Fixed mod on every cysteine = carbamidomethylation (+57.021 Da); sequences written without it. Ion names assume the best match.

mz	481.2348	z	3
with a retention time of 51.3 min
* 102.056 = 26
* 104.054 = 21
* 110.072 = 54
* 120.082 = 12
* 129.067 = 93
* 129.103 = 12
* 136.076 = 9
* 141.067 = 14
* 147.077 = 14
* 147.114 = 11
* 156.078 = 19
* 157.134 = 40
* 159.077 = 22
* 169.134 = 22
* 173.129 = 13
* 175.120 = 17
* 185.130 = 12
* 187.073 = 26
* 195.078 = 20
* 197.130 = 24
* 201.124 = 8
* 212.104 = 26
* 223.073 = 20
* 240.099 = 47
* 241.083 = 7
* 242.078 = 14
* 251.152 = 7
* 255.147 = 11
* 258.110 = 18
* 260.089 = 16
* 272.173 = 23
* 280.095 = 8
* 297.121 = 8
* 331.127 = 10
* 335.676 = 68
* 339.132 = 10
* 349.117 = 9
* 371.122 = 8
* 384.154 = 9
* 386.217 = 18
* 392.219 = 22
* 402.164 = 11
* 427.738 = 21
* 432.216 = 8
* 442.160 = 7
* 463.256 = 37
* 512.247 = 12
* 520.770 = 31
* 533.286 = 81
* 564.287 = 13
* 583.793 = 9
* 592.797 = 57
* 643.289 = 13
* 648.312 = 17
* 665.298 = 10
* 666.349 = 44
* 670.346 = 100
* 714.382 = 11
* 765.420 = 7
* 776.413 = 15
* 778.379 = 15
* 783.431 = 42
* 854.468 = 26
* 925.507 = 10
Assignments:
175.120: y1 +R
272.173: y2 +P
386.217: y3 +N
533.286: y4 +F
670.346: y5 +H
335.676: y5^2
783.431: y6 +L
392.219: y6^2
854.468: y7 +A
427.738: y7^2
925.507: y8 +A
463.256: y8^2
520.770: y9^2 +D
564.287: y10^2 +S
592.797: y11^2 +G
258.110: b2 +EQ
402.164: b4 +GS
255.147: y2-NH3
583.793: y11-H2O^2
648.312: y12-NH3^2
240.099: b2-H2O
241.083: b2-NH3
297.121: b3-H2O
384.154: b4-H2O
102.056: a1
157.134: AL-CO internal
159.077: DA-CO internal
185.130: AL internal
187.073: DA internal
212.104: NP internal
242.078: GSD-H2O internal
251.152: LH internal
260.089: GSD internal
331.127: GSDA internal
110.072: imm(H)
120.082: imm(F)
Likeliest peptide: EQGSDAALHFNPR (0.99)
Mods: none | Error: +5.5 ppm | Share of listed intensity explained: 67% | Protein: Galectin-7 (LGALS7, P47929) | Species: Homo sapiens | Residues whose order the peaks leave open: E1-Q2

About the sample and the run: The biological material was derived from Homo sapiens. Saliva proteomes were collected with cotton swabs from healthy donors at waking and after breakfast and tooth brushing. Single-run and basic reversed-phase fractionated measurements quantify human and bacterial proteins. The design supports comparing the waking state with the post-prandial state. Experimental condition: material: saliva; clinical group: healthy; fraction: 1. Fragmentation type: HCD.